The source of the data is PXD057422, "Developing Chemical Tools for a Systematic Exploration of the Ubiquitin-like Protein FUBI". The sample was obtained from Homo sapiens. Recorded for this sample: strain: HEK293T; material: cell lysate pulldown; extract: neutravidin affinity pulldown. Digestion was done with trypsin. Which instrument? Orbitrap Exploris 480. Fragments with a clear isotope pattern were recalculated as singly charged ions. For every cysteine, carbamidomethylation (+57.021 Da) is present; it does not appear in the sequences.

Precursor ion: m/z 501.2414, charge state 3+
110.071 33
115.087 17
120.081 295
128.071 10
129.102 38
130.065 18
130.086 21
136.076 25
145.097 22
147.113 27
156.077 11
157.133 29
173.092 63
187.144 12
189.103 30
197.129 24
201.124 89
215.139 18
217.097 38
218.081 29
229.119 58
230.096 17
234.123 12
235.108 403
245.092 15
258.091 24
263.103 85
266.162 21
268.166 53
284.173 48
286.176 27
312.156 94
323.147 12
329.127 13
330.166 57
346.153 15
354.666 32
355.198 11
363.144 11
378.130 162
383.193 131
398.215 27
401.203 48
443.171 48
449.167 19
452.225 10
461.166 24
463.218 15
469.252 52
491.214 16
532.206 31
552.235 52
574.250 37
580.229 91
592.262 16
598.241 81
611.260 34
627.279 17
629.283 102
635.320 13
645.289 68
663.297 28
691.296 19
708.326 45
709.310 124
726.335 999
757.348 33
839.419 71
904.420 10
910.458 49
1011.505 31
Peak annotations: imm(H) at 110.071; imm(F) at 120.081; y1-H2O at 129.102; y1-NH3 at 130.086; int TA-CO at 145.097; y1 at 147.113; int TA at 173.092; int LT-CO at 187.144; int LT-H2O at 197.129; int DL-CO at 201.124; int LT at 215.139; int DL at 229.119; int PC-CO at 230.096; a2 at 235.108; b2-H2O at 245.092; int PC at 258.091; b2 at 263.103; y2-H2O at 266.162; int LTA-H2O at 268.166; y2 at 284.173; int LTA at 286.176; int DLT-H2O at 312.156; int ANH at 323.147; int PCA at 329.127; int DLT at 330.166; b3 at 378.130; y3 at 398.215; int DLTA at 401.203; int PCAN at 443.171; y4-NH3 at 452.225; a4 at 463.218; y4 at 469.252; b4 at 491.214; b5-H2O at 574.250; int PCANH at 580.229; b5 at 592.262; y5 at 629.283; b6-H2O at 645.289; b6 at 663.297; y6-NH3 at 709.310; y6 at 726.335; y7 at 839.419; y8 at 910.458; y9 at 1011.505
Leading candidate: N[Deamidated]FDLTAIPCANHK
Estimated probability: 99%
PTMs: deamidation on N1
Formula: C65H100N18O21S
Theoretical neutral mass: 1500.7031 Da
Precursor mass error: -0.5 ppm
Matched intensity: 82%
Bond coverage: 11 of 12
Source protein: Acetyl-CoA carboxylase 1 (ACACA, Q13085)
Location: 1388-1400
Protein's organism: Homo sapiens
Precursor neutral mass: 1500.702 Da
Residues the ladder does not order: N1-F2